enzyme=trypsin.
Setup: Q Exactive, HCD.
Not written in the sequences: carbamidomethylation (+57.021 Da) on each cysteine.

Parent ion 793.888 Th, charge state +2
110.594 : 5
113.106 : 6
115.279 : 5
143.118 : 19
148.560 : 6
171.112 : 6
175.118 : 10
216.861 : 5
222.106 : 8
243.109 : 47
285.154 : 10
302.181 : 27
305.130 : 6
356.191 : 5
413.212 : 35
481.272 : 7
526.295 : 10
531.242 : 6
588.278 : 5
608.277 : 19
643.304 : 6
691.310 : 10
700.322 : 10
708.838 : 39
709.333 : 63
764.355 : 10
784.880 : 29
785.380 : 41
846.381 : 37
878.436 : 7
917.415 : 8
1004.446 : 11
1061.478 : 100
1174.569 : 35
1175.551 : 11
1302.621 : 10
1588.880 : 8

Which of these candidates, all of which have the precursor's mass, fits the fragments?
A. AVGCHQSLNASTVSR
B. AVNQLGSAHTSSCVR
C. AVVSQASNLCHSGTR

B, namely AVNQLGSAHTSSCVR. b and y ions matched to peaks: 3 for A, 16 for B and 3 for C.

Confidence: near certain
Annotated peaks:
m/z 143.118: a2
m/z 171.112: b2
m/z 175.118: y1
m/z 243.109: internal NQ
m/z 285.154: b3
m/z 356.191: internal NQL
m/z 413.212: b4
m/z 526.295: b5
m/z 531.242: y10^2
m/z 608.277: y5
m/z 643.304: y12-NH3^2
m/z 691.310: y6-H2O
m/z 700.322: y13-NH3^2
m/z 708.838: y13^2
m/z 709.333: y6
m/z 784.880: p-H2O^2
m/z 785.380: p-NH3^2
m/z 846.381: y7
m/z 878.436: b9
m/z 917.415: y8
m/z 1004.446: y9
m/z 1061.478: y10
m/z 1174.569: y11
m/z 1302.621: y12